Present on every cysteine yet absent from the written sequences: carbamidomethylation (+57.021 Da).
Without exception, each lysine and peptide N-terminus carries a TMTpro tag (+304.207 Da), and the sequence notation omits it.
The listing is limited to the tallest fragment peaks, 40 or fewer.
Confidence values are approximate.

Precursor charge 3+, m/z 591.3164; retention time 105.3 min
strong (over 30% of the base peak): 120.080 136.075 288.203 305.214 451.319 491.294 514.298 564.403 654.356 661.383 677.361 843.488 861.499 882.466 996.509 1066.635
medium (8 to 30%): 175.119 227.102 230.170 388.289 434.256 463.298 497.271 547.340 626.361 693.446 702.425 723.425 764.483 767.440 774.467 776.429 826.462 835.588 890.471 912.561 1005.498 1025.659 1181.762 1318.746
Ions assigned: y1 +R (175.119), y2 +L (288.203), y4 +PE (514.298), y5 +Y (677.361), y6 +V (776.429), y7 +N (890.471), y8 +D (1005.498), b1 +W (491.294), b2 +Y (654.356), b3 +L (767.440), b4 +D (882.466), b5 +N (996.509), y4-NH3 (497.271), a1 (463.298), a2 (626.361), int(PE) (227.102), immonium Y (136.075), cleaved tag (305.214)
Best match: WYLDNVYPELR
Assignment confidence: 99%
Elemental formula: C78[13C]7H123N17[15N]2O22
Monoisotopic mass: 1770.9266 Da
Intensity explained: 50%
Backbone bonds with an ion: 9 of 10
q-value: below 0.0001
Taxon: Mus musculus
Precursor neutral mass: 1770.927 Da
Order not fixed by the main ion series: P8-E9

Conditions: Sample origin: Mus musculus. Recorded for this sample: material: chondrocytes; extract: total protein (unenriched); fraction: 09. Digestion: trypsin. Mass spectrometer used: Orbitrap Fusion Lumos.